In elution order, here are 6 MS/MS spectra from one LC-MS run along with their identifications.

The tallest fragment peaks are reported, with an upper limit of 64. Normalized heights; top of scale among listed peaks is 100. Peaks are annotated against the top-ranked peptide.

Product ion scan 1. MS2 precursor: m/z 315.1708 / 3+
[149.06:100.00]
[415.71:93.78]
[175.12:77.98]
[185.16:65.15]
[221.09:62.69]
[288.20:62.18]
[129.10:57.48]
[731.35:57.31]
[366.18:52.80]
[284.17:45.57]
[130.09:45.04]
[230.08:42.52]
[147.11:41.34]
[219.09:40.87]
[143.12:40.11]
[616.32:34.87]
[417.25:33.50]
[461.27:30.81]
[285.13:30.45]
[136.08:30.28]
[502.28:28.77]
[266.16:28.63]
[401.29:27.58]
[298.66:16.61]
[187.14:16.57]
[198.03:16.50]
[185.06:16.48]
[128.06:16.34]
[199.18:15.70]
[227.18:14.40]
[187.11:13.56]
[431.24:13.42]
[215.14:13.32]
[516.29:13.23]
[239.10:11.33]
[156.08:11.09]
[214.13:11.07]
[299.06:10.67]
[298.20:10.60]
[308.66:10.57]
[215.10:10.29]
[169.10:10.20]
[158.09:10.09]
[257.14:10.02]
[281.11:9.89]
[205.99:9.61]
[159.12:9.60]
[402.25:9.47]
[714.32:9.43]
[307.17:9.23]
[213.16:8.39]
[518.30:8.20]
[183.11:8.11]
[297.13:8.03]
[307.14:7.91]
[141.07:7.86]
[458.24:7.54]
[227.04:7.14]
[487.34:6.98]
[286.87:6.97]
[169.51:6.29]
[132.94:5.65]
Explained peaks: 147.11 -> y1, 284.17 -> y2, 431.24 -> y3, 502.28 -> y4, 616.32 -> y5, 308.66 -> y5++, 731.35 -> y6, 366.18 -> y6++, 415.71 -> y7++, 213.16 -> b2, 129.10 -> y1-H2O, 130.09 -> y1-NH3, 266.16 -> y2-H2O, 714.32 -> y6-NH3, 185.16 -> a2
Match: IVDNAFHK (0.99)
Modifications: none
Error: -1.8 ppm
Stretches of unproven order: none

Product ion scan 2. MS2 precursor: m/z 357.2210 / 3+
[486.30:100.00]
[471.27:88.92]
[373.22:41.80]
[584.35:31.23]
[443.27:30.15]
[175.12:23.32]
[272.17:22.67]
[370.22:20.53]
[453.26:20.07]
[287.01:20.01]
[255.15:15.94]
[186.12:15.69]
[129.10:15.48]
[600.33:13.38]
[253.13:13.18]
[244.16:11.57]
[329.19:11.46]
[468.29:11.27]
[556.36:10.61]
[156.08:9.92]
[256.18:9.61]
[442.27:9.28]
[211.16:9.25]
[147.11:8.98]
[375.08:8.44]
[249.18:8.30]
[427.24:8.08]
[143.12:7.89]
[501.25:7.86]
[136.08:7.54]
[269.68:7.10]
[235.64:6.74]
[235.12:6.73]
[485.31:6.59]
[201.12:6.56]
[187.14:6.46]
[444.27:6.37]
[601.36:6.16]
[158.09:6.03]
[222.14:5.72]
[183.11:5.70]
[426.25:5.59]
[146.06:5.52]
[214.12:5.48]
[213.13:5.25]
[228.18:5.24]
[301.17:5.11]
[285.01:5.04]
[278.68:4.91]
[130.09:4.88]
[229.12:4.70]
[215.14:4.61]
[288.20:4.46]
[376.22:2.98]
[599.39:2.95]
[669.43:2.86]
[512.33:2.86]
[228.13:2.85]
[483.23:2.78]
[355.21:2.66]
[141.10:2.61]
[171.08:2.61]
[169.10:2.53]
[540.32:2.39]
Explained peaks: 175.12 -> y1, 272.17 -> y2, 373.22 -> y3, 486.30 -> y4, 599.39 -> y5, 256.18 -> b2, 370.22 -> b3, 471.27 -> b4, 584.35 -> b5, 158.09 -> y1-NH3, 255.15 -> y2-NH3, 355.21 -> y3-H2O, 468.29 -> y4-H2O, 453.26 -> b4-H2O, 228.18 -> a2, 443.27 -> a4, 556.36 -> a5, 186.12 -> int VN-CO, 187.14 -> int TL-CO, 214.12 -> int VN, 215.14 -> int TL
Match: RVNTLITPR (0.99)
Modifications: none
Error: +0.7 ppm
Stretches of unproven order: R1-V2

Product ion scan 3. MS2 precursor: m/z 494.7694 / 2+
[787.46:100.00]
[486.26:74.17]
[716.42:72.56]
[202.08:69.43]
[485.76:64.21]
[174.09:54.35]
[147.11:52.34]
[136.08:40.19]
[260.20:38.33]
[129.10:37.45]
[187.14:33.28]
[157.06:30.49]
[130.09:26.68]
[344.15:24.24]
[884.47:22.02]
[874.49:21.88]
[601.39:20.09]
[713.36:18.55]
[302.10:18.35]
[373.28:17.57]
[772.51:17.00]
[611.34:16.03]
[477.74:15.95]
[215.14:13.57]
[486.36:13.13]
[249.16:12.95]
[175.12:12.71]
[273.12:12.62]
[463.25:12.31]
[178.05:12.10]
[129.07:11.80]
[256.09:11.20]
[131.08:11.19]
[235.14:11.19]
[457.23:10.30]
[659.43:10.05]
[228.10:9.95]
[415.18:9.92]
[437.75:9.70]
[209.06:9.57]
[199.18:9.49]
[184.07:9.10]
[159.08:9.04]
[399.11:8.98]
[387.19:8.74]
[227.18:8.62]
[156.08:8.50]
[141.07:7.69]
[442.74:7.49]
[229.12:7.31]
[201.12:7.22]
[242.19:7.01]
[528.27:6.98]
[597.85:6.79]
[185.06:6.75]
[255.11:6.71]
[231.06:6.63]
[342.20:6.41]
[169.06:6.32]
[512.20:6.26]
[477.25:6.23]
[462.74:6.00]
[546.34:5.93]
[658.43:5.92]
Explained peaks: 147.11 -> y1, 260.20 -> y2, 373.28 -> y3, 486.36 -> y4, 601.39 -> y5, 716.42 -> y6, 787.46 -> y7, 874.49 -> y8, 437.75 -> y8++, 202.08 -> b2, 273.12 -> b3, 129.10 -> y1-H2O, 130.09 -> y1-NH3, 242.19 -> y2-H2O, 184.07 -> b2-H2O, 185.06 -> b2-NH3, 255.11 -> b3-H2O, 256.09 -> b3-NH3, 174.09 -> a2, 485.76 -> parent-H2O++, 486.26 -> parent-NH3++, 131.08 -> int SA-CO, 141.07 -> int SA-H2O, 159.08 -> int SA, 199.18 -> int LL-CO, 201.12 -> int DL-CO, 227.18 -> int LL, 229.12 -> int DL, 231.06 -> int DD, 302.10 -> int ADD, 342.20 -> int DLL, 344.15 -> int DDL, 415.18 -> int ADDL, 457.23 -> int DDLL
Match: NSADDLLLK (0.99)
Modifications: none
Error: +0.6 ppm
Stretches of unproven order: none

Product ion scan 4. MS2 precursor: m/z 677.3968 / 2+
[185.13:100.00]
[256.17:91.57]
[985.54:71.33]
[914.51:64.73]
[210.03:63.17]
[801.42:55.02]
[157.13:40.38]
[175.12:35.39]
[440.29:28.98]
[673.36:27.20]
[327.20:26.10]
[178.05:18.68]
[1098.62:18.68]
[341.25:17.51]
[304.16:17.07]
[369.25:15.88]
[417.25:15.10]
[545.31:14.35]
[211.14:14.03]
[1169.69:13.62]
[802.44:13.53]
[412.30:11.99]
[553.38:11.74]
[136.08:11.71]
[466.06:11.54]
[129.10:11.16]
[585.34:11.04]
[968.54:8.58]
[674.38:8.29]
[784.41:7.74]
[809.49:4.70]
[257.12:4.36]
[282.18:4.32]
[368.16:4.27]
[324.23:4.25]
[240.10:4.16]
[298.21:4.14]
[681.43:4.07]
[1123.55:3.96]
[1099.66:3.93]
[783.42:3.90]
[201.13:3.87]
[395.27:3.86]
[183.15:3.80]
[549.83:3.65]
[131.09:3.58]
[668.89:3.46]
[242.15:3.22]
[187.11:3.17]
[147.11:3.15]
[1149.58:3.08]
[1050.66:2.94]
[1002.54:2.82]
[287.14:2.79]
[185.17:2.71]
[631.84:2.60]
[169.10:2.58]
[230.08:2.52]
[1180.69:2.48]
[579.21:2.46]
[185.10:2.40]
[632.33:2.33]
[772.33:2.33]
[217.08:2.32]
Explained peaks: 175.12 -> y1, 304.16 -> y2, 417.25 -> y3, 545.31 -> y4, 673.36 -> y5, 801.42 -> y6, 914.51 -> y7, 985.54 -> y8, 1098.62 -> y9, 585.34 -> y10++, 185.13 -> b2, 256.17 -> b3, 369.25 -> b4, 440.29 -> b5, 553.38 -> b6, 681.43 -> b7, 809.49 -> b8, 287.14 -> y2-NH3, 783.42 -> y6-H2O, 784.41 -> y6-NH3, 157.13 -> a2, 341.25 -> a4, 412.30 -> a5, 668.89 -> parent-NH3++, 242.15 -> int LQ, 257.12 -> int QQ, 298.21 -> int LAL, 327.20 -> int AALA
Match: LAALALQQQLER (0.99)
Modifications: none
Error: +1.1 ppm
Stretches of unproven order: L1-A2

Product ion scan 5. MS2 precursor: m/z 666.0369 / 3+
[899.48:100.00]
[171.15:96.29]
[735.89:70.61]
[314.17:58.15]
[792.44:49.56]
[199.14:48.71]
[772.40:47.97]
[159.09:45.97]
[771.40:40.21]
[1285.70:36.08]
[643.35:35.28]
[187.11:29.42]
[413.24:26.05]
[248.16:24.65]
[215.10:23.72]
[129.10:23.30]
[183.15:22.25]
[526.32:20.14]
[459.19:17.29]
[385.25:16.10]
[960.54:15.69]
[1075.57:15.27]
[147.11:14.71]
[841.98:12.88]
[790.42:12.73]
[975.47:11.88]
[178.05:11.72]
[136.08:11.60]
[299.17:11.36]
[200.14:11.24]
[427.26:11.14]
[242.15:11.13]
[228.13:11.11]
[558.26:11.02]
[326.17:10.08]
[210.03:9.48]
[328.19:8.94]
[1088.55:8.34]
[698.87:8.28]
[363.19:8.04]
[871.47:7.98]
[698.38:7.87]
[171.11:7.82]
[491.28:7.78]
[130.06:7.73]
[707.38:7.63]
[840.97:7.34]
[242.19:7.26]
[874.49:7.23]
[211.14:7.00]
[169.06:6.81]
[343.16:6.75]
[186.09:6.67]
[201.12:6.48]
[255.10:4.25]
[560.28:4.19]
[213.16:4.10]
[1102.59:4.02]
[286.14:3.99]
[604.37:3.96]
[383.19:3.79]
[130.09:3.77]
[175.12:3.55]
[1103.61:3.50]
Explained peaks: 147.11 -> y1, 248.16 -> y2, 363.19 -> y3, 491.28 -> y4, 604.37 -> y5, 790.42 -> y7, 960.54 -> y9, 1075.57 -> y10, 1285.70 -> y12, 643.35 -> y12++, 707.38 -> y13++, 735.89 -> y14++, 792.44 -> y15++, 841.98 -> y16++, 899.48 -> y17++, 199.14 -> b2, 314.17 -> b3, 413.24 -> b4, 526.32 -> b5, 129.10 -> y1-H2O, 130.09 -> y1-NH3, 698.38 -> y13-H2O++, 698.87 -> y13-NH3++, 171.15 -> a2, 385.25 -> a4, 171.11 -> int LG, 183.15 -> int PI-CO, 186.09 -> int GQ, 187.11 -> int VD-CO, 211.14 -> int PI, 213.16 -> int VL, 215.10 -> int VD, 228.13 -> int GLG, 242.19 -> int LK, 286.14 -> int IDG, 299.17 -> int LGQ, 326.17 -> int PID, 328.19 -> int DVL, 343.16 -> int DGLG, 383.19 -> int PIDG, 427.26 -> int VDVL
Match: VVDVLGQPIDGLGELKDTK (0.99)
Modifications: none
Error: +0.0 ppm
Stretches of unproven order: P8-I9, G11-L12, G13-E14

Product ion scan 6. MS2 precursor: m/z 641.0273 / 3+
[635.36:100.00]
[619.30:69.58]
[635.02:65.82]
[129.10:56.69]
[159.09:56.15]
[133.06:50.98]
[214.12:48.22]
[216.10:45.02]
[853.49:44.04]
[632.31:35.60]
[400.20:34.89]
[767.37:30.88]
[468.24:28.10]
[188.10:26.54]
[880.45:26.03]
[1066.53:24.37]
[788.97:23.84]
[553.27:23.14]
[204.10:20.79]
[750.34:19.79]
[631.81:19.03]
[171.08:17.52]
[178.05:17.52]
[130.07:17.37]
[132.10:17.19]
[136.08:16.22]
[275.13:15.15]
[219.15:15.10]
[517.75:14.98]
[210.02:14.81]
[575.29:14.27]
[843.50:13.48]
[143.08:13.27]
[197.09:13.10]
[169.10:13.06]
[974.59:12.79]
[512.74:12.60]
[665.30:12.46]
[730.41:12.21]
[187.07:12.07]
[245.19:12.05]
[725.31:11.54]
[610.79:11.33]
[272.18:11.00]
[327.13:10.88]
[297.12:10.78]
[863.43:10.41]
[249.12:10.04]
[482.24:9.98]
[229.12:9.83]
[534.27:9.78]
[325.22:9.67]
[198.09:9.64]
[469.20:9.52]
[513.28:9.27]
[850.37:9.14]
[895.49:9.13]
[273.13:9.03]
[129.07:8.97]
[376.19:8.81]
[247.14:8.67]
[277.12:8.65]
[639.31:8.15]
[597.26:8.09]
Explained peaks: 132.10 -> y1, 245.19 -> y2, 974.59 -> y8, 788.97 -> y13++, 853.49 -> y14++, 216.10 -> b2, 895.49 -> b15++, 198.09 -> b2-H2O, 327.13 -> b3-H2O, 188.10 -> a2, 635.02 -> parent-H2O+++, 635.36 -> parent-NH3+++, 325.22 -> int VKP, 376.19 -> int EFV, 730.41 -> int PVKYEL, 136.08 -> Y immonium
Match: NTEFVEVKPVKYELLL (0.90)
Modifications: none
Error: -0.4 ppm
Stretches of unproven order: N1-T2, F4-K8, P9-L14

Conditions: This sample is of Dictyostelium discoideum origin. Sample conditions: strain: AX3; genotype: wild type; treatment: immunoprecipitation with anti-O-Ser-fucose antibody; extract: anti-FOS immunoprecipitate. The enzyme used for digestion was trypsin. Fragmentation by HCD; spectra measured on Q Exactive Plus.